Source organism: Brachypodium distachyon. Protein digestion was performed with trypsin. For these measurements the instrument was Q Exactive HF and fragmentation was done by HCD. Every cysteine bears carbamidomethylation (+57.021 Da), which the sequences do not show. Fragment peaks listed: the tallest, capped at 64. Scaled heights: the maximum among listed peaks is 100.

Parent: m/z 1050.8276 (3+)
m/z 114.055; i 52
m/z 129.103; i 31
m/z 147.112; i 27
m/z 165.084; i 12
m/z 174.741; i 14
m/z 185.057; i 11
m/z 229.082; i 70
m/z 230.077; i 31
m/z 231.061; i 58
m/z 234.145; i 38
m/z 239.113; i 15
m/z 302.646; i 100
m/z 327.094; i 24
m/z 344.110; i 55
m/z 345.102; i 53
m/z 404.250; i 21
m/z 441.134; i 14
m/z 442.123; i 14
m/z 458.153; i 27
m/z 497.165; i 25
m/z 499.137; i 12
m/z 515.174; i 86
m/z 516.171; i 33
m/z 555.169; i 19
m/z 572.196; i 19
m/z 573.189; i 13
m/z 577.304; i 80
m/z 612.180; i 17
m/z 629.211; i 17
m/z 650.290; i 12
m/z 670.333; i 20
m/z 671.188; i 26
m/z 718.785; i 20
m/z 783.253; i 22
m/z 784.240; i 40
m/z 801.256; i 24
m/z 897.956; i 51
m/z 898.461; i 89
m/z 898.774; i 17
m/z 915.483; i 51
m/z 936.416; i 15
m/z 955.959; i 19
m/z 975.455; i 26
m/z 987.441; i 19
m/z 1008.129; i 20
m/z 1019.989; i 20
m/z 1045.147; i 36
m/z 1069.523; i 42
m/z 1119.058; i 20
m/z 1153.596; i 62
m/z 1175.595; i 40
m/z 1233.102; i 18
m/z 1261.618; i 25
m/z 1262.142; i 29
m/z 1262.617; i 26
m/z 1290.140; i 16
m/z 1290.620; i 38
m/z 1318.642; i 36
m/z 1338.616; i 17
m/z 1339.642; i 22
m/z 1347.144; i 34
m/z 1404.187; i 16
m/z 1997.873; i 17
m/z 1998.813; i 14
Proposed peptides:
- [Acetyl]-ADDNGGGGDLVVEDVRAEADTHPREEGLSK, 99%
Calculated mass: 3149.4497 Da; Precursor mass error: +3.6 ppm; Share of listed intensity explained: 73%; Bonds covered: 19 of 29; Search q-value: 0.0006; Measured neutral mass: 3149.461 Da
Peaks accounted for: [(114.055, "b1"), (129.103, "y1-H2O"), (147.112, "y1"), (229.082, "b2"), (230.077, "internal DN"), (231.061, "internal DD"), (234.145, "y2"), (239.113, "internal TH"), (344.110, "b3"), (345.102, "internal DDN"), (404.250, "y4"), (441.134, "b4-NH3"), (458.153, "b4"), (497.165, "b5-H2O"), (515.174, "b5"), (555.169, "b6-NH3"), (572.196, "b6"), (577.304, "y10++"), (612.180, "b7-NH3"), (629.211, "b7"), (670.333, "y12++"), (783.253, "b9-H2O"), (784.240, "b9-NH3"), (801.256, "b9"), (897.956, "y16++"), (898.461, "y8-NH3"), (915.483, "y8"), (1019.989, "y18++"), (1045.147, "prec-NH3+++"), (1069.523, "y19++"), (1119.058, "y20++"), (1153.596, "y10"), (1175.595, "y21++"), (1233.102, "y22++"), (1261.618, "y23++"), (1290.140, "y24++"), (1318.642, "y25++"), (1339.642, "y12"), (1347.144, "y26++"), (1404.187, "y27++"), (1997.873, "b20")]